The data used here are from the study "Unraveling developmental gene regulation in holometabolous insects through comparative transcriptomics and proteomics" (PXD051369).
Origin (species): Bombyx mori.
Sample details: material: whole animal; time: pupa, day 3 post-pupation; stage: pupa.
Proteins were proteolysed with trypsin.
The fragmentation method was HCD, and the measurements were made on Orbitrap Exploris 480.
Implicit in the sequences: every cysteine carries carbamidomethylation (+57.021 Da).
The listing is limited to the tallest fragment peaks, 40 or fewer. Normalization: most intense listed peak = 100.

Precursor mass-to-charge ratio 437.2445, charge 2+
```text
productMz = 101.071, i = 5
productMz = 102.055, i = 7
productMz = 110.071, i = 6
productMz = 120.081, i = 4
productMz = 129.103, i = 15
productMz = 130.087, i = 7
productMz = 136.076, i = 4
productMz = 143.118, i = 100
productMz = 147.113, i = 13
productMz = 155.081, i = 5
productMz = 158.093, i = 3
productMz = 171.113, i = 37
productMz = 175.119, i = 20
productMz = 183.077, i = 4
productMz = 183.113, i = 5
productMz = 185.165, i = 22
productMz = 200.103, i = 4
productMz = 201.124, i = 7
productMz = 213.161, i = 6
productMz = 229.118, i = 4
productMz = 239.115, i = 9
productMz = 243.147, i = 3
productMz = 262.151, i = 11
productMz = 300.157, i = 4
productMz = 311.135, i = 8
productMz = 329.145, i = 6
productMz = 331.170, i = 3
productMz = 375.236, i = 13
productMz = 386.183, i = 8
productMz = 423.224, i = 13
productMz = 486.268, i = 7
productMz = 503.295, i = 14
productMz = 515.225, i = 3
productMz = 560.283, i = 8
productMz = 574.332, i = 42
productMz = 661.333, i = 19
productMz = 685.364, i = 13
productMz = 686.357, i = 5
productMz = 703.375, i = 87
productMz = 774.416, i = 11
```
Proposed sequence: AVEAQLSR (0.99)
Theoretical neutral mass: 872.4716 Da
Matched intensity: 71%
Bonds covered: 6 of 7
Order taken from the database: A1-V2
Fragment assignments: imm Q = 101.071 | imm E = 102.055 | a2 = 143.118 | y1-NH3 = 158.093 | b2 = 171.113 | y1 = 175.119 | internal LS-H2O = 183.113 | internal AQ = 200.103 | internal LS = 201.124 | internal VE = 229.118 | y4-H2O++ = 243.147 | y2 = 262.151 | b3 = 300.157 | internal EAQ-H2O = 311.135 | internal EAQ = 329.145 | y3 = 375.236 | y4-NH3 = 486.268 | y4 = 503.295 | y5 = 574.332 | y6-H2O = 685.364 | y6 = 703.375